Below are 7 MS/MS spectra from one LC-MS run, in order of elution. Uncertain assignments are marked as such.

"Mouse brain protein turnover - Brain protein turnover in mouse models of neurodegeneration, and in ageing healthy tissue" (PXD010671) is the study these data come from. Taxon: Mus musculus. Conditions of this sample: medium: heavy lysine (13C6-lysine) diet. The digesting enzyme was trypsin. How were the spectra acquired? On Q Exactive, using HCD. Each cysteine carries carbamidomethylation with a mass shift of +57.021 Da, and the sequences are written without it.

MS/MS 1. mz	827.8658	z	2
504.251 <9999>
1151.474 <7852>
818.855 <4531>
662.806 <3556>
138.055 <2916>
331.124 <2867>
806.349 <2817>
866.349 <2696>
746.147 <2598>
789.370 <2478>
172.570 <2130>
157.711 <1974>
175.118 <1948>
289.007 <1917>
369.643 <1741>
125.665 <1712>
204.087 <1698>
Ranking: no confident match

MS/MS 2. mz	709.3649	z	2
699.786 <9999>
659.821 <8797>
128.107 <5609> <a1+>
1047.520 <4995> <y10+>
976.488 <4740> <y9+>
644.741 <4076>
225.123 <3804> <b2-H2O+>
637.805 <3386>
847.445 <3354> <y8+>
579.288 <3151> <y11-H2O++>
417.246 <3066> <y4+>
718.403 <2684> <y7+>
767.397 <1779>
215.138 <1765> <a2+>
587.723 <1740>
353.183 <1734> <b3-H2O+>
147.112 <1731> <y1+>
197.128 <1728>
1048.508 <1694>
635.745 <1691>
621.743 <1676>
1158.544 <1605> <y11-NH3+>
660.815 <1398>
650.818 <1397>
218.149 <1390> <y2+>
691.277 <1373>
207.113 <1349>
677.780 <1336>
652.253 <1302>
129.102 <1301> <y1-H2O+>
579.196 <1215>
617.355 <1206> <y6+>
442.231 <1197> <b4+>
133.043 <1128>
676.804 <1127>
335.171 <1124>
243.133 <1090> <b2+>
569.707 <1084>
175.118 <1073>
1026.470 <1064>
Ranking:
1. [+42.0106]-LSQAEETTVAQAK (0.85)
2. anything else (0.15)
Elemental formula: C59H100N16O24
Calculated mass: 1416.7096 Da
Species: Mus musculus

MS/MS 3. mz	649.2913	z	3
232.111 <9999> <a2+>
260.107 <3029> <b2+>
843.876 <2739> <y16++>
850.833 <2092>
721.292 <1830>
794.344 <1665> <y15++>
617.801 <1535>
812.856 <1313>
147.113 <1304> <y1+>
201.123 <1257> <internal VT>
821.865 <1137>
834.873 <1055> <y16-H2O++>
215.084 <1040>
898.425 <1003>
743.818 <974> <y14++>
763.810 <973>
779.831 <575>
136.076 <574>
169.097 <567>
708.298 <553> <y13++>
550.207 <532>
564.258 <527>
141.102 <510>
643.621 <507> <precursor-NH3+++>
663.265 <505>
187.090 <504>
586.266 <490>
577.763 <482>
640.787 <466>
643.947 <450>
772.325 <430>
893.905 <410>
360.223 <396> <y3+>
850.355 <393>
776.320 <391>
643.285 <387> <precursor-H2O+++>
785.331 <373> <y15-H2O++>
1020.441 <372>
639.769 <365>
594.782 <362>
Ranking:
1. CVVTAEDGTQSEATVNVK + a potassium ion in place of a proton (+37.956 Da) (site open) (0.40)
2. anything else (0.60)

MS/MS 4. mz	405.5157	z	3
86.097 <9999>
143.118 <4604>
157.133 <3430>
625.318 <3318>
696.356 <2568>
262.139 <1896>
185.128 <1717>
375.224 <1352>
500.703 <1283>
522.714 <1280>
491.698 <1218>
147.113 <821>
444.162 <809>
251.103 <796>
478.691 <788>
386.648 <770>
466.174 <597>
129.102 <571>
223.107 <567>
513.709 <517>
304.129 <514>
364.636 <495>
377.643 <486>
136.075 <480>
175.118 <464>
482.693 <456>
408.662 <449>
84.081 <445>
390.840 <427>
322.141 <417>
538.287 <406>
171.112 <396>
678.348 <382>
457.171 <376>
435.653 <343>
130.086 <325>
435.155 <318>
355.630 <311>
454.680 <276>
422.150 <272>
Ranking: no peptide assigned

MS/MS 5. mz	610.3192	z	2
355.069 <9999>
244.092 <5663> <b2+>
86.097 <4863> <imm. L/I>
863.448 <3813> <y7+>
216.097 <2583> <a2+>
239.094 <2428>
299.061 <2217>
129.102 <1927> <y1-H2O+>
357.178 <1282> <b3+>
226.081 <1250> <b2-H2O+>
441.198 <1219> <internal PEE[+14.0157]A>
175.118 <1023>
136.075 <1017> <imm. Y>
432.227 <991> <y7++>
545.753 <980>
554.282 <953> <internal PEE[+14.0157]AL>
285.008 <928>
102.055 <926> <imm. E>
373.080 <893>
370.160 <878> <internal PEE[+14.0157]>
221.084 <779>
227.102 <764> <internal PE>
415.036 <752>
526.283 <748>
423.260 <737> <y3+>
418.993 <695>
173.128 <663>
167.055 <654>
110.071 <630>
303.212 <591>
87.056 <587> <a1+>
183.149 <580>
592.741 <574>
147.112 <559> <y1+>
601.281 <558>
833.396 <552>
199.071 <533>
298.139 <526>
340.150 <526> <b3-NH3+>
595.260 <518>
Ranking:
1. NEIPEE[+14.0157]ALYK (0.20)
2. NEIPE[+14.0157]EALYK (0.20)
3. anything else (0.60)
Localization is not certain.

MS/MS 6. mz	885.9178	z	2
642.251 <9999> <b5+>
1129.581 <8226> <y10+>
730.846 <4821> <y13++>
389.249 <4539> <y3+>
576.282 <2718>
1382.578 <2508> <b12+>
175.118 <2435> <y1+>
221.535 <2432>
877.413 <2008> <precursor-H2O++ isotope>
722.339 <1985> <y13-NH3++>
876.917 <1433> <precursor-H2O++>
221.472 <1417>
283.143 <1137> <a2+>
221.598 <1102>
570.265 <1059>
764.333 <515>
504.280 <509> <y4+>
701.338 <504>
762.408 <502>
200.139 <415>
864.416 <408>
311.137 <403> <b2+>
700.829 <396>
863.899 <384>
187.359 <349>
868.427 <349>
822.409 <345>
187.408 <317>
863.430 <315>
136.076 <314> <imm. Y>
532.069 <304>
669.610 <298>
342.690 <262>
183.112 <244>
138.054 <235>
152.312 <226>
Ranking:
1. FYPPDPAQLSEDITR with a sodium ion in place of a proton (+21.982 Da) (unlocalised) (0.40)
2. anything else (0.60)

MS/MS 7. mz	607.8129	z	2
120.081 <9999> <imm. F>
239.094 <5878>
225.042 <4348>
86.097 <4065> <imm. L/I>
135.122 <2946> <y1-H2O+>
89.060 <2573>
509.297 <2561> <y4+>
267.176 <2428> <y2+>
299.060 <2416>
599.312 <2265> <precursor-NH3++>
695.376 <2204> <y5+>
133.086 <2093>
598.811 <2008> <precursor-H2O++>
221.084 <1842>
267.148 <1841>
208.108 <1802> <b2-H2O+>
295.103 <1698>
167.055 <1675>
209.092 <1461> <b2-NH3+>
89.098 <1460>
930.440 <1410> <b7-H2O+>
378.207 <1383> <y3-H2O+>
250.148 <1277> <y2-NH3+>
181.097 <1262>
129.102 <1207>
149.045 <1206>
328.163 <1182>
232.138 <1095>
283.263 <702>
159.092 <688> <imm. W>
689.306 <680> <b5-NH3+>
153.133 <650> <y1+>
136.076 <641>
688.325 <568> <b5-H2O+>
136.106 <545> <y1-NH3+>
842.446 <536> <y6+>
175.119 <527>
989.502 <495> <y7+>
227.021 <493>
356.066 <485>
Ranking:
1. QPFFWLENK[+6.0201] (0.99)
Elemental formula: C54[13C]6H81N13O14
Calculated mass: 1213.6227 Da
Species: Mus musculus